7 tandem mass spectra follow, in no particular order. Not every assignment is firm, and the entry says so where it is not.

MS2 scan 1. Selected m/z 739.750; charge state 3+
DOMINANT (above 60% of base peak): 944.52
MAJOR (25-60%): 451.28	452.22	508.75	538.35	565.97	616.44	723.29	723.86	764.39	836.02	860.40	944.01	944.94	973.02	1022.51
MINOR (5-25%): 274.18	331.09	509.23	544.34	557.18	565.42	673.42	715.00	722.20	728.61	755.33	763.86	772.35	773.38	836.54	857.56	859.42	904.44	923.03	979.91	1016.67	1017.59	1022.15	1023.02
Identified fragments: 944.52 -> b14++; 1022.51 -> b16++; 723.29 -> b10++; 973.02 -> b15++; 673.42 -> y6+; 859.42 -> y8+; 755.33 -> y7-NH3+; 772.35 -> y7+; 1016.67 -> b6+; 274.18 -> y2+; 544.34 -> y5+; 331.09 -> y3+
Call: (+304.21)-ENLELILTQSVENVGVR
Match probability: 90%
Mods: a TMTpro tag on the N-terminus | Calculated monoisotopic mass: 2216.2337 Da | Protein's organism: Homo sapiens

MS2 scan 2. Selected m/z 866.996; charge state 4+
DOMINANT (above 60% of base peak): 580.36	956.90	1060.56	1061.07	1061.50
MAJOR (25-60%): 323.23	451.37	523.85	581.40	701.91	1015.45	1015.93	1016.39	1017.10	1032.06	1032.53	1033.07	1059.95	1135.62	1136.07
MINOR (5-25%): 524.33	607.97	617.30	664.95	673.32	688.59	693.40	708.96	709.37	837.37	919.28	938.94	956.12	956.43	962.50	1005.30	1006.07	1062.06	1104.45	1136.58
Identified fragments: 1060.56 -> y17++; 451.37 -> y1+; 1032.06 -> y16++; 523.85 -> b7++; 688.59 -> y16+++; 919.28 -> y14++
Call: (+304.21)-VVFGPELVSLGPEEQFTVLSLSAGRPK(+304.21)
Match probability: 85%
Mods: a TMTpro tag on the N-terminus and a TMTpro tag on K27 | Calculated monoisotopic mass: 3463.9576 Da | Protein's organism: Homo sapiens

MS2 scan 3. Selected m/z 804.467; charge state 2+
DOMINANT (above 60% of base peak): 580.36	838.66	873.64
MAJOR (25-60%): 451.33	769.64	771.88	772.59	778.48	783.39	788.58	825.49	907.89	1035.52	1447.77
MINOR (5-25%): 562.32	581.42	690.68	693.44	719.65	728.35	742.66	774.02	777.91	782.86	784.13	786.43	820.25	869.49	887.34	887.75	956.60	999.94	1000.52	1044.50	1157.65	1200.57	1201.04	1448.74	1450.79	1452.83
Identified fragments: 451.33 -> y1+; 783.39 -> b4+; 825.49 -> y4+; 1035.52 -> y6-H2O+; 1157.65 -> b7+; 869.49 -> a5+; 1044.50 -> b6+; 693.44 -> y3-H2O+
Call: (+304.21)-SYLDNFIK(+304.21)
Match probability: 90%
Mods: a TMTpro tag on the N-terminus and a TMTpro tag on K8 | Calculated monoisotopic mass: 1606.9216 Da | Protein's organism: Homo sapiens

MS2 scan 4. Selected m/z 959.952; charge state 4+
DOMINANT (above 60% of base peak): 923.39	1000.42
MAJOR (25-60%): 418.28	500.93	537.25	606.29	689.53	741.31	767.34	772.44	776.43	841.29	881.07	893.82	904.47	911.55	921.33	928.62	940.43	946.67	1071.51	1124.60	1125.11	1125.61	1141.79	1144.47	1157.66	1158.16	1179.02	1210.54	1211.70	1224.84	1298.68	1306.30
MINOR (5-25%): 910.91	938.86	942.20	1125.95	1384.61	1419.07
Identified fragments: 1000.42 -> y9+; 500.93 -> y9++; 418.28 -> b1+; 940.43 -> b6-H2O+; 741.31 -> b4-NH3+; 606.29 -> y11++; 1210.54 -> y11+; 1419.07 -> b22++
Call: (+304.21)-IPQDSIAEIYNQC(+57.02)EEQGMESPLPAEDDNAIR
Match probability: 60%

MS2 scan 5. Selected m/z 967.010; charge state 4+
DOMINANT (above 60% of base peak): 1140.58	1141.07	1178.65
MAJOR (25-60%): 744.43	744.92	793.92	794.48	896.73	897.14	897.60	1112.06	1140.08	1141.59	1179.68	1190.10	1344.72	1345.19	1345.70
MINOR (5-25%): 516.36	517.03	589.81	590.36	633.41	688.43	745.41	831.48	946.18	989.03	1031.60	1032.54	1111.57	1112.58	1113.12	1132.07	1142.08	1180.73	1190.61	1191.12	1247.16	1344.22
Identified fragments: 1178.65 -> b8+; 1179.68 -> b8+ 13C; 896.73 -> y26+++; 1140.08 -> y22++; 1190.10 -> y23++; 516.36 -> b7++; 633.41 -> b3+; 1031.60 -> b7+; 1344.22 -> y26++; 1111.57 -> y21++; 1032.54 -> b7+ 13C; 831.48 -> b5+; 1132.07 -> b19++
Call: (+304.21)-QLSPTEAFPVLVGDMDNSGSLNAQVIHQLGPGLR
Match probability: 60%

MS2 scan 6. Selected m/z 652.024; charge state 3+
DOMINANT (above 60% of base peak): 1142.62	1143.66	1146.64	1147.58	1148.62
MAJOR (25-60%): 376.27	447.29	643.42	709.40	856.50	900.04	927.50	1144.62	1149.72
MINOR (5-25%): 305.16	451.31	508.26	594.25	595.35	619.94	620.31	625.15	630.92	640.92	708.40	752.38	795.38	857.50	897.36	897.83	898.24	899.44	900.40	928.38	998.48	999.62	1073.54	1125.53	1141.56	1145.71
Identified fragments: 376.27 -> b1+; 451.31 -> y1+; 619.94 -> b9++; 752.38 -> b11++
Call: (+304.21)-AIEGFNQSSHQK(+304.21)
Match probability: 60%

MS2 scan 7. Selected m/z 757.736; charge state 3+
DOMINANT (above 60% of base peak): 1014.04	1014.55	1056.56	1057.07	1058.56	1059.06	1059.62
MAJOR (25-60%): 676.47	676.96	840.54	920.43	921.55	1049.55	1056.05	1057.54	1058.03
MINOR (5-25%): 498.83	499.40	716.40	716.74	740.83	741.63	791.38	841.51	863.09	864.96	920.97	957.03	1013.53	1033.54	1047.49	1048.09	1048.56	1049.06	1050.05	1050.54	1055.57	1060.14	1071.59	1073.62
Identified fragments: 840.54 -> y8+; 920.43 -> b5+; 676.47 -> y12++; 841.51 -> y8+ 13C; 740.83 -> y13++; 498.83 -> y9++; 716.74 -> b9++; 1013.53 -> b15++; 1033.54 -> b6+; 791.38 -> b4+; 920.97 -> b13++
Call: (+304.21)-NENEEILERPAQLANAR
Match probability: 90%
Mods: a TMTpro tag on the N-terminus | Calculated monoisotopic mass: 2270.1940 Da | Protein's organism: Homo sapiens

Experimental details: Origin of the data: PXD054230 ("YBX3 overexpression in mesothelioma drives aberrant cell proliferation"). The origin of the sample is Homo sapiens. OOPS (AGPC phase partition) interfaces and inputs solubilised in RapiGest, reduced, alkylated, trypsin digested, TMTpro labelled, high-pH reverse-phase fractionated; nano-LC C18 on Orbitrap Eclipse, DDA with TMT MS2/MS3. Sample details: material: cultured cells; mixed conditions: mesothelioma patient-derived cell lines 7T, 8T, 13T and healthy primary control cells. Digest: trypsin. For these spectra the fragmentation method was CID. Fragment masses are of low resolution, good to about 0.5 m/z.